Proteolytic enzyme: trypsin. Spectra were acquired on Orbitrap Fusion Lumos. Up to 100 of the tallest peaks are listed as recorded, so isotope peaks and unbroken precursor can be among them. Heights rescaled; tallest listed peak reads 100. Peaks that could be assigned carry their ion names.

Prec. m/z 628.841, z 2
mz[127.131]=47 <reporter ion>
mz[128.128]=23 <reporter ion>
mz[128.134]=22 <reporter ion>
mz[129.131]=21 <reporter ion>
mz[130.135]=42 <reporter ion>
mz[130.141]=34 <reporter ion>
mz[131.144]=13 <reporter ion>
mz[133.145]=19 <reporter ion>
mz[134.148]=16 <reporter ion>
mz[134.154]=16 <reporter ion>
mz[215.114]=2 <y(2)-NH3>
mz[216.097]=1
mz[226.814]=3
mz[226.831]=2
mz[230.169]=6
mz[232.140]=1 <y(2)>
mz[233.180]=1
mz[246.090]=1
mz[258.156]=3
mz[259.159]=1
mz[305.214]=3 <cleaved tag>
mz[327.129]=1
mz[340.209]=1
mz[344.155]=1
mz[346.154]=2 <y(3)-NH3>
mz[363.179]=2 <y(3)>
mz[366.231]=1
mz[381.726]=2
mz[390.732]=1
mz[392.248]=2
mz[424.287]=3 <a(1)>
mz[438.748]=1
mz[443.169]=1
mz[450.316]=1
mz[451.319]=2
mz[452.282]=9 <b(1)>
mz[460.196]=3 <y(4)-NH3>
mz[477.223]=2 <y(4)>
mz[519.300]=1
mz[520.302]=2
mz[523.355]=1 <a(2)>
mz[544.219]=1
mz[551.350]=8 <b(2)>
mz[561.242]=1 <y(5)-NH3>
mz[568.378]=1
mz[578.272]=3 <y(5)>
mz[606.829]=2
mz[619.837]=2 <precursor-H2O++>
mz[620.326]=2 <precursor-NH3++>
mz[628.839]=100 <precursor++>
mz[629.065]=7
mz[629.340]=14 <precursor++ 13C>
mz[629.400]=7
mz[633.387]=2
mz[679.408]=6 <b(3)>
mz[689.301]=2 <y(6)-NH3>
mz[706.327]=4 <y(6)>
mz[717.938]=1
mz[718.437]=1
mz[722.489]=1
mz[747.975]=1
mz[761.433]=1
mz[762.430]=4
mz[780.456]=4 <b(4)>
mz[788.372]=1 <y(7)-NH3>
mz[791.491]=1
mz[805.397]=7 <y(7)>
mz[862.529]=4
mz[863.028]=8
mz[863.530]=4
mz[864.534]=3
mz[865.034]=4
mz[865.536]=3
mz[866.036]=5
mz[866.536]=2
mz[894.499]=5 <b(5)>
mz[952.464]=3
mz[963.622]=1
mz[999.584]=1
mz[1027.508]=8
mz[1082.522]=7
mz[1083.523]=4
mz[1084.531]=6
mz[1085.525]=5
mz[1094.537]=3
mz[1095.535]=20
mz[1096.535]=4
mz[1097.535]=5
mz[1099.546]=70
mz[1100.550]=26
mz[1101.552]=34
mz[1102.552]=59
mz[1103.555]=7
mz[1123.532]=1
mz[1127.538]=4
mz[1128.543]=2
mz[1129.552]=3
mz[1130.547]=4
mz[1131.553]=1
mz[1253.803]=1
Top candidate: [+304.2071]-FVQTNMGR
Confidence: 99%
Chemical formula: C48[13C]7H90N14[15N]2O15S
Share of listed intensity explained: 54%